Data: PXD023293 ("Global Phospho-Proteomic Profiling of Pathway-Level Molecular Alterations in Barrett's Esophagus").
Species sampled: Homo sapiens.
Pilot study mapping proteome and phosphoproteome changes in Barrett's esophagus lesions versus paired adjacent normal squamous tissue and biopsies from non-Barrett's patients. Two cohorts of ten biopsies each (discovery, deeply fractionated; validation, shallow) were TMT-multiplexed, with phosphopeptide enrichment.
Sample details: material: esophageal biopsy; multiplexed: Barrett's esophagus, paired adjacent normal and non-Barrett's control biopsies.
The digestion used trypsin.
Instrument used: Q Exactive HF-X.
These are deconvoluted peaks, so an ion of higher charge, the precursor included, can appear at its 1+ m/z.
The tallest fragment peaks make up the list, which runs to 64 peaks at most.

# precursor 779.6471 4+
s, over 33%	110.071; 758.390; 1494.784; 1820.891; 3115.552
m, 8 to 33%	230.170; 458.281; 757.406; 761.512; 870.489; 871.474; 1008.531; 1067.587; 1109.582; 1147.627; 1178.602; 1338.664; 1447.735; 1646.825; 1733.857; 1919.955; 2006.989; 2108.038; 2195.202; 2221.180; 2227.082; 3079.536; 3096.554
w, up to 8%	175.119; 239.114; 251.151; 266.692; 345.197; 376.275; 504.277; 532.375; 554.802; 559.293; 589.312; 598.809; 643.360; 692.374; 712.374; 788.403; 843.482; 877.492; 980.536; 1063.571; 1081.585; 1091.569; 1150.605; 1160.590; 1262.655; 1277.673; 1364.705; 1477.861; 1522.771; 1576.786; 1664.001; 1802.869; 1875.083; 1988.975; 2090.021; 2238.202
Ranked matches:
1. (+229.16)-LDQGN(+0.98)LHTSVSSAQGQDAAQSEEK(+229.16)R (firm)
Elemental formula: C122[13C]8H213N37[15N]2O49 | Monoisotopic mass: 3114.5583 Da | Intensity explained: 63% | Cleavages seen: 17 of 24 | Source protein: Cornulin (CRNN, Q9UBG3) | Protein positions: 455-479 | Organism: Homo sapiens | Neutral mass: 3114.559 Da | Residues whose order the peaks leave open: L1-D2, Q3-G4, G15-Q16, A18-Q20, S21-E23
Labelled peaks: 110.071 = imm(H), 175.119 = y(1), 230.170 = tag ion, 239.114 = HT internal, 251.151 = LH internal, 266.692 = y(2)^2, 458.281 = b(2), 532.375 = y(2), 598.809 = b(9)^2, 643.360 = b(4), 758.390 = b(5), 788.403 = y(12)^2, 843.482 = a(6), 871.474 = b(6), 877.492 = y(5), 980.536 = a(7), 1008.531 = b(7), 1081.585 = a(8), 1091.569 = b(8)-H2O, 1109.582 = b(8), 1147.627 = y(8), 1178.602 = b(9)-H2O, 1262.655 = y(9), 1277.673 = b(10)-H2O, 1364.705 = b(11)-H2O, 1447.735 = y(11), 1522.771 = b(13)-H2O, 1646.825 = y(13), 1733.857 = y(14), 1802.869 = y(15)-H2O, 1820.891 = y(15), 1919.955 = y(16), 1988.975 = y(17)-H2O, 2006.989 = y(17), 2090.021 = y(18)-H2O, 2108.038 = y(18), 2227.082 = y(19)-H2O, 3115.552 = precursor